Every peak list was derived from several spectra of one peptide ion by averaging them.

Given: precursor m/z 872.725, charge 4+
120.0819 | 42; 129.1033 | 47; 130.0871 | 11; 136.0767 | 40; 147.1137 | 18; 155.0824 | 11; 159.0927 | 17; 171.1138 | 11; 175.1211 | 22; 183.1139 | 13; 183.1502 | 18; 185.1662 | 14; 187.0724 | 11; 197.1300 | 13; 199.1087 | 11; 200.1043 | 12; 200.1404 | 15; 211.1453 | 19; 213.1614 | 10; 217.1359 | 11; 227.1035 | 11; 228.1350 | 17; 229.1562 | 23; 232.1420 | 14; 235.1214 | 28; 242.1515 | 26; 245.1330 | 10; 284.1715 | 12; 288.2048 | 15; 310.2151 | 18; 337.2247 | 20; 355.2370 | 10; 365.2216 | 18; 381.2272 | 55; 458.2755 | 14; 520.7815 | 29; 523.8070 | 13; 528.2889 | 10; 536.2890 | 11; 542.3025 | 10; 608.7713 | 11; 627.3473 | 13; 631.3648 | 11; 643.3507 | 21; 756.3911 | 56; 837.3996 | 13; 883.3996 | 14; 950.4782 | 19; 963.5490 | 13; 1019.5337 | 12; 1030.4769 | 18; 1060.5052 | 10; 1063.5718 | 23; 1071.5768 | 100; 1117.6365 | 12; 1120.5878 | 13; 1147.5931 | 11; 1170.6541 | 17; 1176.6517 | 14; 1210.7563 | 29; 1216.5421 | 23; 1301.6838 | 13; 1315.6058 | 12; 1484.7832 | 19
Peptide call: LQLIHASSLTALSDITPRPQVVYLDPMFPHK
Confidence: high
Mods: none; Molecular formula: C160H255N41O44S; Calculated mass: 3486.8697 Da; Matched intensity: 31%; Order not shown by the fragments: L1-Q2, I4-L12, S13-D25, P26-M27
Labelled peaks:
- 120.0819: imm(F)
- 129.1033: y1-H2O
- 130.0871: y1-NH3
- 136.0767: imm(Y)
- 147.1137: y1
- 242.1515: b2
- 284.1715: y2
- 337.2247: b3-H2O
- 355.2370: b3
- 381.2272: y3
- 523.8070: b10-H2O^2
- 528.2889: y4
- 756.3911: y6
- 1117.6365: b11-H2O
- 1120.5878: y19^2

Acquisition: The sample was sourced from Escherichia coli. Fragmented using HCD.